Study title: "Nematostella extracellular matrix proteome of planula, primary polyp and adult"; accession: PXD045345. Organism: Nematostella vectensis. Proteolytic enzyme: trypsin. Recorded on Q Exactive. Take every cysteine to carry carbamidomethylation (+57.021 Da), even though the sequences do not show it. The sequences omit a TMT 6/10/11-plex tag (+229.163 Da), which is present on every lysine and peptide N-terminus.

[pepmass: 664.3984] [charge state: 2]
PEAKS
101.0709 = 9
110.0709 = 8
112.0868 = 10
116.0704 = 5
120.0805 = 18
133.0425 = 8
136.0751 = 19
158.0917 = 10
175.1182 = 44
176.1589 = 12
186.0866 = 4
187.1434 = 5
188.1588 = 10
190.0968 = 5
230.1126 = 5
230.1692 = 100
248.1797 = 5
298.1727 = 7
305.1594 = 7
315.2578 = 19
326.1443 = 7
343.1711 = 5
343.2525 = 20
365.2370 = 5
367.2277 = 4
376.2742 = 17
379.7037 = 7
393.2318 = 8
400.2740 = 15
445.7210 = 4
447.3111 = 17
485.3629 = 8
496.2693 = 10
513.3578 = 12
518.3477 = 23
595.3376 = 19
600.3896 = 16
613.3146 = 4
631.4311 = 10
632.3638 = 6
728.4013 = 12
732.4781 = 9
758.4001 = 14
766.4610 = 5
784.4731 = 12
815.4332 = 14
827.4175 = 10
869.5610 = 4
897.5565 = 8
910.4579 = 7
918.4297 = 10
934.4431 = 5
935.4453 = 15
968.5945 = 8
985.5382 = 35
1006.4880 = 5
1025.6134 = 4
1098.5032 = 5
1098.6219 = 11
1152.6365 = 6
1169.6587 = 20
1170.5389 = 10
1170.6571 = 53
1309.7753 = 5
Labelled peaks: {"175.1182": "y1+", "728.4013": "y7+", "815.4332": "y8+", "985.5382": "y10+", "343.2525": "b1+", "400.2740": "b2+", "513.3578": "b3+", "600.3896": "b4+", "784.4731": "b6+", "897.5565": "b7+", "968.5945": "b8+", "1025.6134": "b9+", "158.0917": "y1-NH3+", "343.1711": "y3-NH3+", "766.4610": "b6-H2O+", "315.2578": "a1+", "485.3629": "a3+", "869.5610": "a7+", "298.1727": "internal ISP", "101.0709": "immonium Q", "112.0868": "immonium R-NH3", "230.1692": "tag ion"}
First choice: IGISPSLAGQR
Estimated confidence: 99%
Alternative assignments: none
Modified residues: only the fixed ones
Calculated monoisotopic mass: 1326.7822 Da
Share of listed intensity explained: 46%
Backbone bonds with an ion: 9 of 10
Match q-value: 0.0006
Organism: Nematostella vectensis
Order taken from the database: P5-S6